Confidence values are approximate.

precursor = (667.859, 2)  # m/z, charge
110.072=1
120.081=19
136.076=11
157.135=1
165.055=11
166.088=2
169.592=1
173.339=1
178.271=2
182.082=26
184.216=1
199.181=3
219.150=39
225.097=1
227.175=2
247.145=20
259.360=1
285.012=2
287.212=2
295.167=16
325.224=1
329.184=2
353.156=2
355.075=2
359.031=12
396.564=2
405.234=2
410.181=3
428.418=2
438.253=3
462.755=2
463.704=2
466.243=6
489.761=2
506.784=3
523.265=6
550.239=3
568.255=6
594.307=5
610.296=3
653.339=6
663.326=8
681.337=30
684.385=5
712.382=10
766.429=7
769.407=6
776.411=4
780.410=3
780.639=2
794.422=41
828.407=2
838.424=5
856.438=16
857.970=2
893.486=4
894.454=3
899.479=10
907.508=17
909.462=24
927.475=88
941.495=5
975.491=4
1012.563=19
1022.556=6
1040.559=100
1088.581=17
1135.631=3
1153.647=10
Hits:
1) FVLSAGHGSALLY [99%]
PTMs: none; Formula: C63H95N15O17; Theoretical neutral mass: 1333.7030 Da; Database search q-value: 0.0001; Taxon: Staphylococcus aureus; Measured neutral mass: 1333.703 Da; Termini: one end was not made by the enzyme
Marked peaks:
immonium H	110.072
immonium F	120.081
immonium Y	136.076
y(1)	182.082
int. LL-28	199.181
a(2)	219.150
int. LL	227.175
b(2)	247.145
y(2)	295.167
int. LSAG	329.184
a(7)	684.385
b(7)	712.382
b(8)	769.407
b(9)-18	838.424
b(9)	856.438
a(10)	899.479
b(10)-18	909.462
b(10)	927.475
y(10)	975.491
a(11)	1012.563
b(11)-18	1022.556
b(11)	1040.559
y(11)	1088.581
b(12)-18	1135.631
b(12)	1153.647

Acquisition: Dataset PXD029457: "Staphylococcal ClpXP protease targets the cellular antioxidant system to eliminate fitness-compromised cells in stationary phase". The sample originates from Staphylococcus aureus. Proteins were cut into peptides with trypsin. Tandem mass spectra were obtained on Orbitrap Fusion Lumos.